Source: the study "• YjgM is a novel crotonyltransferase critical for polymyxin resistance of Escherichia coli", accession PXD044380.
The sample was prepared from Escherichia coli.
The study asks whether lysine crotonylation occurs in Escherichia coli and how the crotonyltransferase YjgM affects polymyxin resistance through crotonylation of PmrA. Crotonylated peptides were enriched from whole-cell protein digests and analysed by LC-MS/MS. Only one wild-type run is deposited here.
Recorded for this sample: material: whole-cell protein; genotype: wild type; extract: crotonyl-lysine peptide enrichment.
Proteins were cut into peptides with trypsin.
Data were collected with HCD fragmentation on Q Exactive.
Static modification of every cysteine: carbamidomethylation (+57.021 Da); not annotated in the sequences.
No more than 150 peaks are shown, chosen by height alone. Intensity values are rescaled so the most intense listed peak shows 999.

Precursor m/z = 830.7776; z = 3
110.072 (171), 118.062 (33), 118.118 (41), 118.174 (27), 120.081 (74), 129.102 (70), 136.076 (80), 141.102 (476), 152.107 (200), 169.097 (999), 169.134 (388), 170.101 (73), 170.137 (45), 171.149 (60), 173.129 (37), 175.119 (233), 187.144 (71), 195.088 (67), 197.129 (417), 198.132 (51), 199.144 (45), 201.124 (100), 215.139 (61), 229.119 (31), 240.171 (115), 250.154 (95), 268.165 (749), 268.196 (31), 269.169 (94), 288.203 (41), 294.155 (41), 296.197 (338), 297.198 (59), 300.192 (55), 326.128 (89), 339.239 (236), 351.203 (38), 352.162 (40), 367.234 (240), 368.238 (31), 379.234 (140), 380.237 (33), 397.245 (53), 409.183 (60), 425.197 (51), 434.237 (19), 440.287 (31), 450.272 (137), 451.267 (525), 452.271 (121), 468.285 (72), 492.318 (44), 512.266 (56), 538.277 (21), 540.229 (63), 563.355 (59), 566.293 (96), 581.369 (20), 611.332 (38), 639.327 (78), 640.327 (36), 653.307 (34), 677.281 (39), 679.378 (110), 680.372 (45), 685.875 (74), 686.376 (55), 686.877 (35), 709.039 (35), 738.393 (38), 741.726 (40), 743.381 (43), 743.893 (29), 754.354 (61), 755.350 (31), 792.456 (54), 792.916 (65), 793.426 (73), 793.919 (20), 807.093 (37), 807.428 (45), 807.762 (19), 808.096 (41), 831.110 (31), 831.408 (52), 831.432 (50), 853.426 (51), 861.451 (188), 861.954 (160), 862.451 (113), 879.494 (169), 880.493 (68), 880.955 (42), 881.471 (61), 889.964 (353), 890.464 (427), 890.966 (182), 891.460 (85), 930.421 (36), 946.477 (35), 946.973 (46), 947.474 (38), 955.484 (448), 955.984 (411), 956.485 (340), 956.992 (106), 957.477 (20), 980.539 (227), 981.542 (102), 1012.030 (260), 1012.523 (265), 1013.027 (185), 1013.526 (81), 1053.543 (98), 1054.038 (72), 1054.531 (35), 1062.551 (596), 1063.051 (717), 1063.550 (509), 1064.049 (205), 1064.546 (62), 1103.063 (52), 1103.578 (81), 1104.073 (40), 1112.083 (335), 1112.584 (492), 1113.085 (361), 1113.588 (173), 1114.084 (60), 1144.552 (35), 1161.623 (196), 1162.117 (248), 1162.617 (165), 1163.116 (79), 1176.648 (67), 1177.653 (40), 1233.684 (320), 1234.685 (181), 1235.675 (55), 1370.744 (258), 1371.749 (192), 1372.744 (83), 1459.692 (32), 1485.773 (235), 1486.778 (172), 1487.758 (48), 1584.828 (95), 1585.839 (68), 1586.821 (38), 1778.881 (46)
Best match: APVVTIMGHVDHGK[+68.0262]TSLLDYIR (almost certain)
Modifications: crotonylation on K14
Chemical formula: C112H180N30O32S
Calculated mass: 2489.3101 Da
Precursor error: +0.4 ppm
Share of listed intensity explained: 89%
Bonds covered: 20 of 21
Measured neutral mass: 2489.311 Da
Residues whose order the peaks leave open: G13-K14
Explained peaks:
mz,ion
110.07,imm. H
136.08,imm. Y
141.10,a2
169.10,b2
169.13,internal PV-CO
170.10,b2 isotope
170.14,internal PV-CO isotope
171.15,internal VV-CO
173.13,internal VT-CO
175.12,y1
187.14,internal TI-CO
195.09,internal GH
197.13,internal PV
198.13,internal PV isotope
199.14,internal VV
201.12,internal VT
215.14,internal TI
229.12,internal LD
240.17,a3
250.15,b3-H2O
268.17,b3
269.17,b3 isotope
288.20,y2
294.16,internal GHV
296.20,internal PVV
297.20,internal PVV isotope
300.19,internal VVT
326.13,internal MGH
339.24,a4
352.16,internal HVD
367.23,b4
368.24,b4 isotope
397.25,internal PVVT
409.18,internal GHVD
425.20,internal MGHV
434.24,y3-NH3
440.29,a5
450.27,b5-H2O
451.27,y3
452.27,y3 isotope
468.29,b5
563.36,b6-H2O
566.29,y4
581.37,b6
679.38,y5
685.88,y11 2+
686.38,y11 2+ isotope
686.88,y11 2+ 2nd isotope
741.73,y19 3+
792.46,y6
792.92,y13 2+
807.09,y21 3+
807.43,y21 3+ isotope
807.76,y21 3+ 2nd isotope
808.10,y21 3+ 3rd isotope
861.45,y14 2+
861.95,y14 2+ isotope
862.45,y14 2+ 2nd isotope
879.49,y7
880.49,y7 isotope
880.96,y15-H2O 2+
889.96,y15 2+
890.46,y15 2+ isotope
890.97,y15 2+ 2nd isotope
891.46,y15 2+ 3rd isotope
946.48,y16-H2O 2+
946.97,y16-NH3 2+
947.47,y16-NH3 2+ isotope
955.48,y16 2+
955.98,y16 2+ isotope
956.49,y16 2+ 2nd isotope
956.99,y16 2+ 3rd isotope
980.54,y8
981.54,y8 isotope
1012.03,y17 2+
1012.52,y17 2+ isotope
1013.03,y17 2+ 2nd isotope
1013.53,y17 2+ 3rd isotope
1053.54,y18-H2O 2+
1054.04,y18-H2O 2+ isotope
1054.53,y18-H2O 2+ 2nd isotope
1062.55,y18 2+
1063.05,y18 2+ isotope
1063.55,y18 2+ 2nd isotope
1064.05,y18 2+ 3rd isotope
1103.58,y19-NH3 2+
1104.07,y19-NH3 2+ isotope
1112.08,y19 2+
1112.58,y19 2+ isotope
1113.09,y19 2+ 2nd isotope
1113.59,y19 2+ 3rd isotope
1161.62,y20 2+
1162.12,y20 2+ isotope
1162.62,y20 2+ 2nd isotope
1163.12,y20 2+ 3rd isotope
1233.68,y10
1234.69,y10 isotope
1370.74,y11
1371.75,y11 isotope
1372.74,y11 2nd isotope
1485.77,y12
1486.78,y12 isotope
1584.83,y13
1585.84,y13 isotope